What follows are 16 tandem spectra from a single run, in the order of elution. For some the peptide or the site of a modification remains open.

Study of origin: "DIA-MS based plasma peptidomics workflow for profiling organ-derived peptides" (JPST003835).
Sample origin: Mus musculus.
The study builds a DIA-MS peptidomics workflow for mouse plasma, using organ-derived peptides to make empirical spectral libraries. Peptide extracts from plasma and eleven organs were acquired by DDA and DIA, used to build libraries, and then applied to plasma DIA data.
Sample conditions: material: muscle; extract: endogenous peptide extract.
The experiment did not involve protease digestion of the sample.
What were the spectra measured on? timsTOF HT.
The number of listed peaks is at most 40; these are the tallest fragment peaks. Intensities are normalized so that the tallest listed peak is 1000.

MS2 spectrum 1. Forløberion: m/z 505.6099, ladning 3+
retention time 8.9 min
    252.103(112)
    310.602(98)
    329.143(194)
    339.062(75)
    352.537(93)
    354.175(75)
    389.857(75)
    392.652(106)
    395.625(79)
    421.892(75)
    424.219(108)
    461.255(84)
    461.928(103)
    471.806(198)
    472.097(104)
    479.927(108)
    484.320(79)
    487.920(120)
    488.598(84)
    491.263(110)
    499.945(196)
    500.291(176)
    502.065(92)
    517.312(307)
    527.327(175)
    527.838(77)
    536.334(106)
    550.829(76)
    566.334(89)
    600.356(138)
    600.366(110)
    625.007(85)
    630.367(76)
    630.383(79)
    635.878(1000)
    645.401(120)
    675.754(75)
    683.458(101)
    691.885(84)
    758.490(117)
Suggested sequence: DEAEQLALKGGKKQ
Conf.: possible, 45%
Lower-ranked matches: DEAEQIALKGGKKQ (possible, 45%)
The sequence fits with Ile and with Leu.
Marked peaks for the first candidate: int AEQ at 329.143 | y9^2 at 471.806 | precursor-17^3 at 499.945 | y5-17 at 500.291 | y5 at 517.312 | y10-17^2 at 527.327 | y11^2 at 600.356 | y12^2 at 635.878 | y6 at 645.401 | y13-17^2 at 691.885 | y7 at 758.490

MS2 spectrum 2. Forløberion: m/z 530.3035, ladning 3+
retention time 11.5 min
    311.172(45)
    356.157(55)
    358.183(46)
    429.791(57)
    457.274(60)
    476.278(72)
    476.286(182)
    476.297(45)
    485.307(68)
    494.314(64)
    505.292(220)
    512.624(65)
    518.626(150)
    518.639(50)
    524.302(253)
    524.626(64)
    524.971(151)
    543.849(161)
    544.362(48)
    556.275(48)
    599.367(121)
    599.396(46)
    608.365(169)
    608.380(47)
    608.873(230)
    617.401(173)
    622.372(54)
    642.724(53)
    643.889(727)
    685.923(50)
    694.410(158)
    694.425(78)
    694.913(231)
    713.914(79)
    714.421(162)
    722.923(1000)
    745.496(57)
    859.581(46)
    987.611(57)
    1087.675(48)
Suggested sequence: GSGTAEVELKKGATLK
Conf.: confident, 99%
Chemical formula: C68H121N19O24
Error: +3.4 ppm
Intensity explained: 67%
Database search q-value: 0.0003
Marked peaks: b5-18 at 356.157 | y8^2 at 429.791 | y9-18^2 at 485.307 | y9^2 at 494.314 | precursor-18^3 at 524.302 | precursor-17^3 at 524.626 | y10^2 at 543.849 | y11-18^2 at 599.367 | y6-18 at 599.396 | y11^2 at 608.365 | y6 at 617.401 | y12^2 at 643.889 | y13^2 at 694.410 | y13^2 isotope at 694.913 | y14-18^2 at 713.914 | y14-17^2 at 714.421 | y14^2 at 722.923 | y7 at 745.496 | y9 at 987.611

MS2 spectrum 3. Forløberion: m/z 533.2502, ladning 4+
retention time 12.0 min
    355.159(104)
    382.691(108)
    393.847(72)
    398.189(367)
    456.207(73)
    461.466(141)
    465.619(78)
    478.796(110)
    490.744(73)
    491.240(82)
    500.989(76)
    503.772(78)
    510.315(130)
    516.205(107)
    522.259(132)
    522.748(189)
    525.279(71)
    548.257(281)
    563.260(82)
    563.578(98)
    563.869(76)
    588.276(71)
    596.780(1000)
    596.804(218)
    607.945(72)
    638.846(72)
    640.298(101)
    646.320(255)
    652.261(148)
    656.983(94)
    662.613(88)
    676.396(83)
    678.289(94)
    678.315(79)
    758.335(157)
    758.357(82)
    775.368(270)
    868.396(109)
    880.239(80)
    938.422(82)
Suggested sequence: YKPQEEYPDLSKHNNHM
Conf.: probable, 90%
Chemical formula: C93H136N26O30S
Error: +3.8 ppm
Intensity explained: 51%
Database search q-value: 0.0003
Marked peaks: int PQE at 355.159 | y10^3 at 398.189 | y8^2 at 490.744 | y9^2 at 548.257 | y10-17^2 at 588.276 | y10^2 at 596.780 | b5 at 646.320 | y5 at 652.261 | y11^2 at 678.315 | b6-17 at 758.335 | b6 at 775.368 | b7 at 938.422

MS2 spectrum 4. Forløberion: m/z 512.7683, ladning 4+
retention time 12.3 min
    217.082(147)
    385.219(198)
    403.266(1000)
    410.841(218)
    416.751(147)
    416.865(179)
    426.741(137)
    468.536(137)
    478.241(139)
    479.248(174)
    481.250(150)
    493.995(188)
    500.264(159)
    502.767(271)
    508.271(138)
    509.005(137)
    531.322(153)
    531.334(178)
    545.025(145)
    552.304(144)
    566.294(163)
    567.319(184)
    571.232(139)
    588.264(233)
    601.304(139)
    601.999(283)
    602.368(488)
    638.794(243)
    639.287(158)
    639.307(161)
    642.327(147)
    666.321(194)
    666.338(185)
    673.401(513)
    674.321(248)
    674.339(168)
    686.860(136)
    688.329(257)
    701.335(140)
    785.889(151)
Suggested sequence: DEETVRKAM(+15.99)EAVAAQGKAK
Conf.: probable, 90%
Chemical formula: C84H146N26O31S
Error: +3.6 ppm
Intensity explained: 40%
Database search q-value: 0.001
Marked peaks: a2 at 217.082 | int AQGK at 385.219 | y4 at 403.266 | precursor-18^4 at 508.271 | y5 at 531.322 | y17^3 at 601.999 | y6 at 602.368 | b11^2 at 638.794 | y7 at 673.401 | b12^2 at 688.329

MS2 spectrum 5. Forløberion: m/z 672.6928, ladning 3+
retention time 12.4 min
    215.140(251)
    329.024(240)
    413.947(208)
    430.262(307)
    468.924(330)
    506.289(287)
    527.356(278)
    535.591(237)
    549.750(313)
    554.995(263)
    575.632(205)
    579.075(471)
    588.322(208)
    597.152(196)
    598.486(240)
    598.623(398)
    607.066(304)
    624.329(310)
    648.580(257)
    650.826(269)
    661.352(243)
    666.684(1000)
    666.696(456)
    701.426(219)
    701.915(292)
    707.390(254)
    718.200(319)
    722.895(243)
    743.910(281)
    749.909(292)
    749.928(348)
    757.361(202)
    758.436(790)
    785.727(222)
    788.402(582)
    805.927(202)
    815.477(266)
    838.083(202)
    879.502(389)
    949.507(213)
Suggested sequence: EEEINAELTAKKRKLED
Conf.: possible, 60%
Marked peaks: precursor-18^3 at 666.684 | y13-17^2 at 749.909 | y13^2 at 758.436 | y15^2 at 879.502

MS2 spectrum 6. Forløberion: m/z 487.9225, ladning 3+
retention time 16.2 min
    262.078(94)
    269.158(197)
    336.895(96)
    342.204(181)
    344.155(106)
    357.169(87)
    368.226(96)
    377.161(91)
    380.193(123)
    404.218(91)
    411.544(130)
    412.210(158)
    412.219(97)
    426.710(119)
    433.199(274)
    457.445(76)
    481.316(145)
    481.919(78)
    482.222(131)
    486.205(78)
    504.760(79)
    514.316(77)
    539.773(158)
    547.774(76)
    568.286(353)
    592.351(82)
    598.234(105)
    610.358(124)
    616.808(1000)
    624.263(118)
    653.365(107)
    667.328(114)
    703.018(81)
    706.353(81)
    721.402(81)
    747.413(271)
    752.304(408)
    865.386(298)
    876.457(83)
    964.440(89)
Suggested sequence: KTPGAMEHELVLH
Conf.: confident, 99%
Chemical formula: C64H104N18O19S
Error: +0.7 ppm
Intensity explained: 57%
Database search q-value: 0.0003
Marked peaks: y2 at 269.158 | int ELV at 342.204 | y3 at 368.226 | int HEL at 380.193 | y11^3 at 411.544 | b8^2 at 426.710 | y4 at 481.316 | precursor-18^3 at 481.919 | b9-18^2 at 482.222 | int PGAME at 486.205 | y9^2 at 539.773 | b10^2 at 547.774 | y10^2 at 568.286 | y5-18 at 592.351 | y5 at 610.358 | y11^2 at 616.808 | y12^2 at 667.328 | y6 at 747.413 | y7 at 876.457

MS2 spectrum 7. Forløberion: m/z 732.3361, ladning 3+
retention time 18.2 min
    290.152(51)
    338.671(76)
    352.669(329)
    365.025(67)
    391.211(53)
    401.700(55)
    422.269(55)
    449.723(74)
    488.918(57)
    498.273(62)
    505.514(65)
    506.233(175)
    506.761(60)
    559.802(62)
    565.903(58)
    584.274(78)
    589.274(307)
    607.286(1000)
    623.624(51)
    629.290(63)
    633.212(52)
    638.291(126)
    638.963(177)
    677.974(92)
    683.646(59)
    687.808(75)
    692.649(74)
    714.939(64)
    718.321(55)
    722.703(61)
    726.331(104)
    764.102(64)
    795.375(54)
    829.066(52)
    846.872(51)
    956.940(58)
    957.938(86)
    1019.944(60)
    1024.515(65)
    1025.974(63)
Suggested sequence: RSFDTPPPPMDEKHNYYT
Conf.: probable, 90%
Chemical formula: C98H139N25O31S
Error: +3.4 ppm
Intensity explained: 50%
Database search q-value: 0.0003
Marked peaks: b6^2 at 352.669 | b3 at 391.211 | b8^2 at 449.723 | b4 at 506.233 | b5-18 at 589.274 | b5 at 607.286 | precursor-18^3 at 726.331 | b16^2 at 956.940 | y17^2 at 1019.944

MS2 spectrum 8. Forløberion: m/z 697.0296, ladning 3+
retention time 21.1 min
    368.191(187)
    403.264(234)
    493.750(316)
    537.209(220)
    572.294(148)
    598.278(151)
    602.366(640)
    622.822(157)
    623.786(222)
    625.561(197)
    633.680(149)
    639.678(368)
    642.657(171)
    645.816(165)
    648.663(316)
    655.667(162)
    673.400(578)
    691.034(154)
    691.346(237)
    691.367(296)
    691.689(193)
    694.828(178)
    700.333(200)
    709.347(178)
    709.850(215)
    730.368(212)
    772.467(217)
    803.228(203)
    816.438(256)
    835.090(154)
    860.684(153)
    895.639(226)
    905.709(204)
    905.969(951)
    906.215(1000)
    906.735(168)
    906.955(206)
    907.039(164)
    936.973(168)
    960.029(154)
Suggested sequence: GDEETVRKAMEAVAAQGKAK
Conf.: probable, 90%
Chemical formula: C86H149N27O31S
Error: +1.7 ppm
Intensity explained: 33%
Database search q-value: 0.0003
Marked peaks: y4 at 403.264 | b9^2 at 493.750 | y6 at 602.366 | b11^2 at 623.786 | y18^3 at 639.678 | y7 at 673.400 | precursor-18^3 at 691.034 | precursor-17^3 at 691.346 | precursor-18^3 isotope at 691.367 | b13-17^2 at 700.333 | y8 at 772.467

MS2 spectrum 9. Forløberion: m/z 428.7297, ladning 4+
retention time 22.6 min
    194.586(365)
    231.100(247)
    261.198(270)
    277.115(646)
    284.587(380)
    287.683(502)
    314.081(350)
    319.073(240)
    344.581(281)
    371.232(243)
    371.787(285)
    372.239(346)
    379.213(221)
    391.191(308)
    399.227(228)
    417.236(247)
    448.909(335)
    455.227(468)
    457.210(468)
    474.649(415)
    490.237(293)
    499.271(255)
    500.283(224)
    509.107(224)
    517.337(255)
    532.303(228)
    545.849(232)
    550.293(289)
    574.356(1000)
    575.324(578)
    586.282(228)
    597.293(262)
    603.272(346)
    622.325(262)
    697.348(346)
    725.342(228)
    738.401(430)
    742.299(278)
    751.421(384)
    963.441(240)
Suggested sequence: QLETDKFEFGEKLK
Conf.: possible, 60%
Marked peaks: y5^2 at 287.683 | y8^2 at 499.271 | y4 at 517.337 | y5 at 574.356 | b6-18 at 697.348

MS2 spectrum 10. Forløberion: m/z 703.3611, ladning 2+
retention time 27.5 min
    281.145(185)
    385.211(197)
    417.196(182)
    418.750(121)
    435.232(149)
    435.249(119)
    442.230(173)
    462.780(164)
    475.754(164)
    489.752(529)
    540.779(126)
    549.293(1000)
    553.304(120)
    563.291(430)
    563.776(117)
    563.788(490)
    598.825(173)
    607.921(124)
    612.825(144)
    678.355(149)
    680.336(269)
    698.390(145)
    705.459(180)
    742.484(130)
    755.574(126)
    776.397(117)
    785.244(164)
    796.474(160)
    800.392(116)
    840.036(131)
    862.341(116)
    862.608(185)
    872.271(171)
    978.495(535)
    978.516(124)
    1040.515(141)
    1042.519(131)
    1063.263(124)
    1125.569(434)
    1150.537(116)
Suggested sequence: IAAEGIHTGQFVY
Conf.: confident, 99%
Chemical formula: C65H96N16O19
Error: +2.8 ppm
Intensity explained: 40%
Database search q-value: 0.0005
Marked peaks: y2 at 281.145 | b4 at 385.211 | y7-18^2 at 417.196 | b5 at 442.230 | b10^2 at 489.752 | b11^2 at 563.291 | b11^2 isotope at 563.788 | b12^2 at 612.825 | b10 at 978.495 | b11 at 1125.569 | y10 at 1150.537

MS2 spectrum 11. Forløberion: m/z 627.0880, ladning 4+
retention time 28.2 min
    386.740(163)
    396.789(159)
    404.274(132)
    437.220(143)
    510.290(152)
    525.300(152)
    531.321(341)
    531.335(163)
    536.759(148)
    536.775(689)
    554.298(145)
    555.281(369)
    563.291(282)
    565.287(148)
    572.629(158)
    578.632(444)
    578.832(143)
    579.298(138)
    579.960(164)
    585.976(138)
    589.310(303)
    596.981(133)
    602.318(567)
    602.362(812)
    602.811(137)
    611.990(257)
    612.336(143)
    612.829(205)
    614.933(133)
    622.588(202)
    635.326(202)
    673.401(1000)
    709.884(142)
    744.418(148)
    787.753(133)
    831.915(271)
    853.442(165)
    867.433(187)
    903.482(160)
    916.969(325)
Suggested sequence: RFLGDEETVRKAMEAVAAQGKAK
Conf.: probable, 90%
Chemical formula: C107H181N33O34S
Error: +2.4 ppm
Intensity explained: 50%
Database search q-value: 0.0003
Marked peaks: y8^2 at 386.740 | y5 at 531.321 | b15^3 at 578.632 | y12-17^2 at 579.298 | b5 at 589.310 | b10^2 at 602.318 | y6 at 602.362 | precursor-18^4 at 622.588 | b17^3 at 635.326 | y7 at 673.401 | b14^2 at 831.915 | b15^2 at 867.433 | b16^2 at 916.969

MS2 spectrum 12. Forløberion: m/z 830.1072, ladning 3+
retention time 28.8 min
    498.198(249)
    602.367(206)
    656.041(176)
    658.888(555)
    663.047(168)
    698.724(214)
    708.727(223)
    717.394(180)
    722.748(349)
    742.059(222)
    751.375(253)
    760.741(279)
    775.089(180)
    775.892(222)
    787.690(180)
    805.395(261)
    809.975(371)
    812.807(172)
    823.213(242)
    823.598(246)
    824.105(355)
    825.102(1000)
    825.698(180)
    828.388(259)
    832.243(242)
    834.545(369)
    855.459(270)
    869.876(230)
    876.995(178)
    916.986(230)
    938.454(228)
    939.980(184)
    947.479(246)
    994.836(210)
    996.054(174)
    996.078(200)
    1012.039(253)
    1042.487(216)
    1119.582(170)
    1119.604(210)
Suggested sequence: KVLKQVHPDTGISSKAMGIMNSF
Conf.: possible, 60%
Marked peaks: y4 at 498.198 | b12^2 at 658.888 | b15^2 at 809.975 | precursor-18^3 at 824.105 | y16^2 at 828.388 | b19^2 at 996.054

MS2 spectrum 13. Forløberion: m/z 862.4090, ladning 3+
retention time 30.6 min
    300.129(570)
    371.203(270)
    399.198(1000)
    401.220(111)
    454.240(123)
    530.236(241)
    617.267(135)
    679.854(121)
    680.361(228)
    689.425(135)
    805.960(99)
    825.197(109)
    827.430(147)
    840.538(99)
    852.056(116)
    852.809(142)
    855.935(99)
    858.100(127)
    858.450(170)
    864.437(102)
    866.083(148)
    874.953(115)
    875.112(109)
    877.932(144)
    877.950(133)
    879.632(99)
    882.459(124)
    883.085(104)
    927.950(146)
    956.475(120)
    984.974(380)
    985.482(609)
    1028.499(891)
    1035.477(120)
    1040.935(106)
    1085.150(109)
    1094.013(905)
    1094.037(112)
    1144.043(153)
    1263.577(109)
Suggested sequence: ANNVMSGGTTMYPGIADRMQKEIT
Conf.: probable, 90%
Chemical formula: C107H177N31O37S3
Error: -1.2 ppm
Intensity explained: 61%
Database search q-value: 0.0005
Marked peaks: b3 at 300.129 | a4 at 371.203 | b4 at 399.198 | b5 at 530.236 | b6 at 617.267 | y12^2 at 679.854 | y16^2 at 927.950 | y17^2 at 956.475 | y18^2 at 984.974 | y18^2 isotope at 985.482 | y19^2 at 1028.499 | y20^2 at 1094.013

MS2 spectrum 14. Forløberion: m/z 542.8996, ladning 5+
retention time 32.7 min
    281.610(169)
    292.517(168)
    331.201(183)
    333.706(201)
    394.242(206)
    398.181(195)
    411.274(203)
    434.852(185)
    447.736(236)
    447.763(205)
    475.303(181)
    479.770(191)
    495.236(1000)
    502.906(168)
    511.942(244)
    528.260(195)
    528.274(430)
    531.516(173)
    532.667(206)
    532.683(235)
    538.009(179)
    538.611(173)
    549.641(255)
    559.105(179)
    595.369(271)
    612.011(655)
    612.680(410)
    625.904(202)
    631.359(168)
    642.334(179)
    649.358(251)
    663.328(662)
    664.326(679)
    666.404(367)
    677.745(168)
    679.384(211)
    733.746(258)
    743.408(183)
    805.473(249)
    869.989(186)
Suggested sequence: PHPYPALTPEQKKELSDIAHRIVA
Conf.: probable, 90%
Chemical formula: C123H196N34O35
Error: +0.5 ppm
Intensity explained: 33%
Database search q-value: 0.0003
Marked peaks: y6^2 at 333.706 | int HPY at 398.181 | y8^2 at 447.763 | b4 at 495.236 | y5 at 595.369 | y16^3 at 612.011 | b6 at 663.328 | y6 at 666.404

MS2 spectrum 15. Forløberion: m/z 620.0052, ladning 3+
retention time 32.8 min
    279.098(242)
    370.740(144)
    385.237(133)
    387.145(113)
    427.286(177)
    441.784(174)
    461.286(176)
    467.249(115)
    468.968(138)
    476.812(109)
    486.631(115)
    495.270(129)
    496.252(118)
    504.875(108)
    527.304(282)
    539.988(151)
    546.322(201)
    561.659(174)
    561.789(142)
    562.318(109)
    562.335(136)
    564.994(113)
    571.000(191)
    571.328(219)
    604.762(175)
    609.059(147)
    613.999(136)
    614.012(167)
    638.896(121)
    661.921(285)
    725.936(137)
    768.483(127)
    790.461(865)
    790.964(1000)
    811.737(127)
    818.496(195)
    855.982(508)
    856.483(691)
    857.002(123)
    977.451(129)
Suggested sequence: (+42.01)-ASKRALVILAKGAEEME
Conf.: probable, 90%
Chemical formula: C80H140N22O26S
Error: -5.0 ppm
Intensity explained: 44%
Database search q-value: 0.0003
Marked peaks: y2 at 279.098 | precursor-18^3 at 613.999 | b14^2 at 725.936 | b7 at 768.483 | b15^2 at 790.461 | b15^2 isotope at 790.964 | b16^2 at 855.982 | b16^2 isotope at 856.483 | y9 at 977.451

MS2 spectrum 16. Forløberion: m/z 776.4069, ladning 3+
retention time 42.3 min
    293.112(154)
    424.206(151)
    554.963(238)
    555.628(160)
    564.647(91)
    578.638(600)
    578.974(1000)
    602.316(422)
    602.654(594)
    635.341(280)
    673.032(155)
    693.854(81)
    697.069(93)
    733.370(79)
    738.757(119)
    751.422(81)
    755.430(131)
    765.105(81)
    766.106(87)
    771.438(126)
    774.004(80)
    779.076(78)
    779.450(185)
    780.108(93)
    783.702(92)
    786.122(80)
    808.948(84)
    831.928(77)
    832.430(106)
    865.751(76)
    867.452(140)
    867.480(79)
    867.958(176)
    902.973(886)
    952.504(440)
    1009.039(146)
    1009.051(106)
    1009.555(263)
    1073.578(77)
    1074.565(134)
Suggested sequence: KGNYSERVGAGAPVYLAAVLEY
Conf.: probable, 90%
Chemical formula: C106H163N27O32
Error: +1.3 ppm
Intensity explained: 29%
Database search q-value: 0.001
Marked peaks: y2-18 at 293.112 | y3 at 424.206 | b14^2 at 693.854 | b16^2 at 831.928 | b16^2 isotope at 832.430 | b17^2 at 867.452 | b17^2 isotope at 867.958 | b18^2 at 902.973 | b19^2 at 952.504 | b20^2 at 1009.051 | b21^2 at 1073.578